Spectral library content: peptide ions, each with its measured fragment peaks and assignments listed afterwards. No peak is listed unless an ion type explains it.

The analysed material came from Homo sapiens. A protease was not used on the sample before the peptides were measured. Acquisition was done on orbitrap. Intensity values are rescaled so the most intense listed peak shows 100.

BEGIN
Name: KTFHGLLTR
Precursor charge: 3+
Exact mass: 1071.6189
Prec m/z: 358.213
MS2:
120.081 : 12 imm. F;
158.093 : 4 y1-NH3;
175.120 : 18 y1;
195.088 : 7 internal-HG;
257.140 : 3 internal-FH-CO;
257.643 : 4 b4(2+);
259.142 : 8 y2-NH3;
276.168 : 13 y2;
285.135 : 7 internal-FH;
368.172 : 4 internal-TFH-H2O;
386.183 : 6 internal-TFH;
389.252 : 26 y3;
497.252 : 17 b4-NH3;
502.337 : 17 y4;
554.275 : 7 b5-NH3;
559.358 : 92 y5;
696.417 : 100 y6;
843.485 : 11 y7;
944.534 : 9 y8
END
Est. probability: 99%

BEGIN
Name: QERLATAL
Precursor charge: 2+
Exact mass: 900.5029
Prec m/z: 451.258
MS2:
132.102 : 100 y1;
145.098 : 12 internal-AT-CO;
173.093 : 14 internal-AT;
203.140 : 35 y2;
397.184 : 20 b3-NH3;
414.211 : 18 b3;
510.269 : 36 b4-NH3;
527.296 : 13 b4;
570.338 : 28 a5;
581.306 : 34 b5-NH3;
598.333 : 45 b5;
671.387 : 56 a6;
681.370 : 96 b6-H2O;
682.360 : 34 b6-NH3;
699.383 : 68 b6;
742.423 : 91 a7;
752.408 : 20 b7-H2O;
753.393 : 17 b7-NH3;
770.419 : 56 b7
END
Est. probability: 99%

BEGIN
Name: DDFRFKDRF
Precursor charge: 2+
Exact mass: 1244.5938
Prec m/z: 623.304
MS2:
120.081 : 36 imm. F;
166.087 : 4 y1;
231.062 : 3 b2;
305.162 : 4 y2-NH3;
322.189 : 17 y2;
425.740 : 3 y6-H2O(2+);
534.231 : 3 b4;
565.312 : 9 y4;
579.342 : 3 internal-FRFK;
694.370 : 15 y5-H2O;
695.360 : 5 y5-NH3;
712.380 : 19 y5;
809.393 : 6 b6;
851.454 : 23 y6-NH3;
868.481 : 75 y6;
924.424 : 15 b7;
998.523 : 30 y7-NH3;
1015.550 : 100 y7;
1063.498 : 4 b8-NH3;
1113.549 : 6 y8-NH3;
1130.577 : 16 y8;
1245.605 : 66 parent
END
Est. probability: 99%

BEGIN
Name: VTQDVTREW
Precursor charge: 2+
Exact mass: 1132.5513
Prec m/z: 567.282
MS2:
84.045 : 15 imm. E-H2O;
101.071 : 18 imm. Q;
173.129 : 47 a2;
201.123 : 39 b2;
205.097 : 17 y1;
490.241 : 12 y3;
591.288 : 50 y4;
690.358 : 41 y5;
805.385 : 100 y6;
915.435 : 59 y7-H2O;
916.416 : 15 y7-NH3;
933.442 : 74 y7;
1034.492 : 15 y8
END
Est. probability: 99%

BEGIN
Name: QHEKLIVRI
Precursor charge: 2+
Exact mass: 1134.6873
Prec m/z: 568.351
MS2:
84.081 : 7 imm. K-NH3;
86.097 : 26 imm. L/I;
110.072 : 10 imm. H;
248.115 : 29 b2-H2O;
249.098 : 45 b2-NH3;
266.125 : 10 b2;
377.157 : 8 b3-H2O;
378.140 : 23 b3-NH3;
387.271 : 14 y3;
395.167 : 8 b3;
500.356 : 35 y4;
506.235 : 9 b4-NH3;
613.440 : 38 y5;
619.318 : 15 b5-NH3;
741.534 : 54 y6;
870.578 : 100 y7;
987.575 : 22 b8-NH3;
1007.643 : 28 y8
END
Est. probability: 99%